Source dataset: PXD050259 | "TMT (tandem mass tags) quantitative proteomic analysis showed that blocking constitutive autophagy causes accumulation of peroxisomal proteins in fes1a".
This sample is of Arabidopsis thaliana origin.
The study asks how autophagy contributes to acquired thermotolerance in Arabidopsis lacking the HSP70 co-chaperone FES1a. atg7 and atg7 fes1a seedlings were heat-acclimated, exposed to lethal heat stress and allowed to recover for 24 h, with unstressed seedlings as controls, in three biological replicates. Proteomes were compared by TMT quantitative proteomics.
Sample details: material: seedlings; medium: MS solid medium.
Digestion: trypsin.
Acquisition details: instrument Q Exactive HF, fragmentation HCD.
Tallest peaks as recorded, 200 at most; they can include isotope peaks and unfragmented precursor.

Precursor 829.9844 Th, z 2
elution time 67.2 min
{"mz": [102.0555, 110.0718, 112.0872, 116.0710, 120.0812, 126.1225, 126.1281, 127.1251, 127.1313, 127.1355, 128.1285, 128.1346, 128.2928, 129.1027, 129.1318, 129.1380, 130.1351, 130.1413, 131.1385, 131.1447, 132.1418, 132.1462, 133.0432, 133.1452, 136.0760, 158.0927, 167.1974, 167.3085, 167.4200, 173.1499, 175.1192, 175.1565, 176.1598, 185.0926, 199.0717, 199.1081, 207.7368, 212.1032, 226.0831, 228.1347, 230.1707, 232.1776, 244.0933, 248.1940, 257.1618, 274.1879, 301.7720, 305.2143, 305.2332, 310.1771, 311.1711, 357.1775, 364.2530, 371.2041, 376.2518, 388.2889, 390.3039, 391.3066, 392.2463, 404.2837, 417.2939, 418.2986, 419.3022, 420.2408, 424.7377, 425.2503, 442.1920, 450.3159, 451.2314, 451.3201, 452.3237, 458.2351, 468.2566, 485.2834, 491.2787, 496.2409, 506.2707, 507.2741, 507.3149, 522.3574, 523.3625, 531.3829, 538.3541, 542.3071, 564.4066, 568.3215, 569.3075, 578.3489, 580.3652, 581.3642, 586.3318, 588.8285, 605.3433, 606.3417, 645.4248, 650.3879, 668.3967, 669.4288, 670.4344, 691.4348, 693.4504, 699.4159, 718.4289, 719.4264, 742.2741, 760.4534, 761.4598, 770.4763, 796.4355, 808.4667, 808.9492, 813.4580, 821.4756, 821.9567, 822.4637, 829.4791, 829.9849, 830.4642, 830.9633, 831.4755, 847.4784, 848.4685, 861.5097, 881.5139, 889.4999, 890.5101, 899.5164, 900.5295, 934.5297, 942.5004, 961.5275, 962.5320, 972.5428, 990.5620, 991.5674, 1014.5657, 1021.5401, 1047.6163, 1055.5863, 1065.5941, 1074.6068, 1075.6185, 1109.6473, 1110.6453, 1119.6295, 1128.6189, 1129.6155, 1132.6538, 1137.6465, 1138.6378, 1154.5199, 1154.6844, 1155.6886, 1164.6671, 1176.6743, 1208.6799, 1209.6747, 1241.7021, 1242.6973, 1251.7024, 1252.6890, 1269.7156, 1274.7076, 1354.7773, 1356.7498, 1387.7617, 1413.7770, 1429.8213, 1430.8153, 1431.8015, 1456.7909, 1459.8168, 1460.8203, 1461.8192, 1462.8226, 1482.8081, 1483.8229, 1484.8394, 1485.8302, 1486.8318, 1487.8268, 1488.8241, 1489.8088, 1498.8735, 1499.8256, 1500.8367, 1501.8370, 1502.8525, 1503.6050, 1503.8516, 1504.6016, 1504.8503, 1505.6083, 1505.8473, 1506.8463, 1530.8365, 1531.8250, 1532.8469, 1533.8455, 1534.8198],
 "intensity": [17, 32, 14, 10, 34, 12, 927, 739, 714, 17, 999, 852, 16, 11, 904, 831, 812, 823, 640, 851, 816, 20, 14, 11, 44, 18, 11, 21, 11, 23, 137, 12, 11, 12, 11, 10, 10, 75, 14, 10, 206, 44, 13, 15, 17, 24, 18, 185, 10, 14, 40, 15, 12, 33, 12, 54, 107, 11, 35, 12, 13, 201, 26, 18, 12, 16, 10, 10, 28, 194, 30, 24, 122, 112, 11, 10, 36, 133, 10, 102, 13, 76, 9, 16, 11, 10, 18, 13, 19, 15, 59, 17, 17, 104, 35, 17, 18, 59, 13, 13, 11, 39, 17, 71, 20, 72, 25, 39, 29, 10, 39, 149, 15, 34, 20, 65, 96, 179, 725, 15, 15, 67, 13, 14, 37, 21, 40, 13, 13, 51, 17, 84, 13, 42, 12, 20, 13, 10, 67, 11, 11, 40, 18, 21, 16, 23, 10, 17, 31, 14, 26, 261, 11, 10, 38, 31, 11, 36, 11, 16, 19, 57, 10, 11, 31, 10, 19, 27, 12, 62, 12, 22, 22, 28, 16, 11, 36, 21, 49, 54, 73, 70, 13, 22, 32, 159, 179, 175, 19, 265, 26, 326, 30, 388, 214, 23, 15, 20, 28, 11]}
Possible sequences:
  [TMTpro]-ILNDETFAK[TMTpro] (prob. 0.99)
Formula: C63[13C]14H125N13[15N]4O22; Monoisotopic mass: 1657.9536 Da; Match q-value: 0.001; Taxon: Arabidopsis thaliana; Observed mass: 1657.954 Da; Residues whose order the peaks leave open: none
Matched peaks:
102.0555 imm(E)
120.0812 imm(F)
126.1225 tag reporter
126.1281 tag reporter
127.1251 tag reporter
127.1313 tag reporter
127.1355 tag reporter
128.1285 tag reporter
128.1346 tag reporter
129.1318 tag reporter
129.1380 tag reporter
130.1351 tag reporter
130.1413 tag reporter
131.1385 tag reporter
131.1447 tag reporter
132.1418 tag reporter
132.1462 tag reporter
133.1452 tag reporter
305.2143 cleaved tag
390.3039 a1
391.3066 a1 M+1
418.2986 b1
419.3022 b1 M+1
451.3201 y1
452.3237 y1 M+1
522.3574 y2
523.3625 y2 M+1
531.3829 b2
645.4248 b3
669.4288 y3
670.4344 y3 M+1
760.4534 b4
761.4598 b4 M+1
770.4763 y4
821.4756 prec-17(2+)
829.9849 prec(2+)
881.5139 y5-18
889.4999 b5
890.5101 b5 M+1
899.5164 y5